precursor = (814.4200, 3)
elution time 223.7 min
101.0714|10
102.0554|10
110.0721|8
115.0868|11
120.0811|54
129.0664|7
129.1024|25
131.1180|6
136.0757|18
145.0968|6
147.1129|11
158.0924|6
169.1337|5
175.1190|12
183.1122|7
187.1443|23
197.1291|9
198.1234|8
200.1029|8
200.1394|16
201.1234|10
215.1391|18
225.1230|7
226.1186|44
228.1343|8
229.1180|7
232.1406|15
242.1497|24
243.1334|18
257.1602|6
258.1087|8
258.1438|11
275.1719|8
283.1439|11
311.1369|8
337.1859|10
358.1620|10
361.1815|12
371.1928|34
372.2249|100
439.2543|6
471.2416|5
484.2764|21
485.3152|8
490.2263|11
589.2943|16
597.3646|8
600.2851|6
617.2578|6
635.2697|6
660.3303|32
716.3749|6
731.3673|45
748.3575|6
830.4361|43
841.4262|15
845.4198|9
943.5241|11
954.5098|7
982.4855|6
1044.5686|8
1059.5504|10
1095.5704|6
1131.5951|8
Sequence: IQEIIEDLEAQ[+0.9840]VTLEC[+57.0215]AIPQK
Probability correct: 95%
Modifications: deamidation on Q11 and carbamidomethylation on C16
Molecular formula: C106H177N25O38S
Calculated monoisotopic mass: 2440.2407 Da
Mass error: -1.0 ppm
Explained intensity: 36%
Bonds covered: 12 of 20
Taxon: Homo sapiens
Order not fixed by the main ion series: I1-Q2, E6-D7, E9-V12, T13-L14, C16-I18
Fragment matches: 147.1129 y1, 275.1719 y2, 372.2249 y3, 716.3749 y6, 845.4198 y7, 1059.5504 y9, 242.1497 b2, 371.1928 b3, 484.2764 b4, 597.3646 b5, 841.4262 b7, 954.5098 b8, 129.1024 y1-H2O, 257.1602 y2-H2O, 258.1438 y2-NH3, 471.2416 y8-NH3++, 225.1230 b2-NH3, 358.1620 int. IED, 101.0714 Imm-Q, 102.0554 Imm-E

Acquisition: Taxon: Homo sapiens. Recorded for this sample: material: primary fibroblasts; treatment: untreated control; extract: nuclear protein fraction; method: LC-MS/MS Q Exactive, data-dependent, label-free. enzyme=trypsin. The spectra were recorded with HCD fragmentation.